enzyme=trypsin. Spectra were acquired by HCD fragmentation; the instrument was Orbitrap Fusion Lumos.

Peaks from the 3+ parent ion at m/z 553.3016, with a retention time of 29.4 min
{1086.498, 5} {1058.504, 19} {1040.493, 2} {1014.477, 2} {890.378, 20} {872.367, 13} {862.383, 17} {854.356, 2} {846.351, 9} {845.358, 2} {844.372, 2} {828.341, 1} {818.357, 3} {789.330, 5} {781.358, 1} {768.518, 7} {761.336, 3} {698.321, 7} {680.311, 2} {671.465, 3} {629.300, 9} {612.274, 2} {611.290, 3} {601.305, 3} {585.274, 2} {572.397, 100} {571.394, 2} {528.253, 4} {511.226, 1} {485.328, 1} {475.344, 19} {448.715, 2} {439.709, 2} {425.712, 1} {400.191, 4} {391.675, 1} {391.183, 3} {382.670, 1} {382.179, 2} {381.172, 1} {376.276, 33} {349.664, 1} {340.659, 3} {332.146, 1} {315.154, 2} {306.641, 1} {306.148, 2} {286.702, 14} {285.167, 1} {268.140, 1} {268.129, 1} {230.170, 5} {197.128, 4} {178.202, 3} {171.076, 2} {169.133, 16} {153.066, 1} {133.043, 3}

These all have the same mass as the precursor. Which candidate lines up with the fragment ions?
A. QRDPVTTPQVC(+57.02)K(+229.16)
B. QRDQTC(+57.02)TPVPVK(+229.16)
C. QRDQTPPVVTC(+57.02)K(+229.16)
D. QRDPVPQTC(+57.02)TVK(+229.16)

It is B, QRDQTC(+57.02)TPVPVK(+229.16).

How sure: near certain
Marked peaks:
y3+ 572.397
y1+ 376.276
b7+ 890.378
y2+ 475.344
a9+ 1058.504
a7+ 862.383
internal PV-CO 169.133
y3++ 286.702
b7-H2O+ 872.367
b5+ 629.300
y5+ 768.518
b6+ 789.330
b9+ 1086.498
whole tag 230.170
b4+ 528.253
b3+ 400.191
internal PV 197.128
y4+ 671.465
a6+ 761.336
b5-H2O+ 611.290
a5+ 601.305
C(cam) immonium 133.043
b5++ 315.154
b5-NH3+ 612.274
b5-H2O++ 306.148
b2+ 285.167
b5-NH3++ 306.641
b4-NH3+ 511.226
b2-NH3+ 268.140